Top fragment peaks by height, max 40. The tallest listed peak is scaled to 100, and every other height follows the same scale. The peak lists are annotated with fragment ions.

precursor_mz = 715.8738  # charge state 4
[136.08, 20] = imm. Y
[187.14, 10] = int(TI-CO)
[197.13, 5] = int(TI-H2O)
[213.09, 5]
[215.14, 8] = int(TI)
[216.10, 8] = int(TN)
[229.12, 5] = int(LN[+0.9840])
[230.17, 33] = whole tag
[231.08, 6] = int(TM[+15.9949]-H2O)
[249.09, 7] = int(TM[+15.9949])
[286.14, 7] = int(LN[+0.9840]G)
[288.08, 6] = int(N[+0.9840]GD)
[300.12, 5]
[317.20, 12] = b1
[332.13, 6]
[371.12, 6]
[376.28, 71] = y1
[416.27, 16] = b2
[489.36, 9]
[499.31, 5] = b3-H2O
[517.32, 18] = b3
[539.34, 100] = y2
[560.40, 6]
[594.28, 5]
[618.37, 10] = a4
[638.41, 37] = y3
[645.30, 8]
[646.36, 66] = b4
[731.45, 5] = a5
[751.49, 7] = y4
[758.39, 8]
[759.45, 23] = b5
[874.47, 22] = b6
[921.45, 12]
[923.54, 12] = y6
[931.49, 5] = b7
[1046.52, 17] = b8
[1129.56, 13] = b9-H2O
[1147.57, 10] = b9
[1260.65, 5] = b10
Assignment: [+229.1629]-SVTELN[+0.9840]GDTITNTM[+15.9949]TLGDIVYK[+229.1629]
P(correct): 90%
Chemical formula: C118[13C]8H208N26[15N]2O44S; Calculated monoisotopic mass: 2859.4829 Da; Error: -5.9 ppm; Bonds covered: 15 of 21; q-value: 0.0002; Protein: Fatty acid-binding protein, liver (Fabp1, P12710); Taxon: Mus musculus; Neutral mass: 2859.466 Da; Order taken from the database: T11-L16, G17-D18

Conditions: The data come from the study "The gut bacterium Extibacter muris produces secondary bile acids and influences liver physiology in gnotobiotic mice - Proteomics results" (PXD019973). In terms of species, the sample is from Mus musculus. The sample: material: liver. The digest was prepared with trypsin. Acquisition instrument: Q Exactive HF.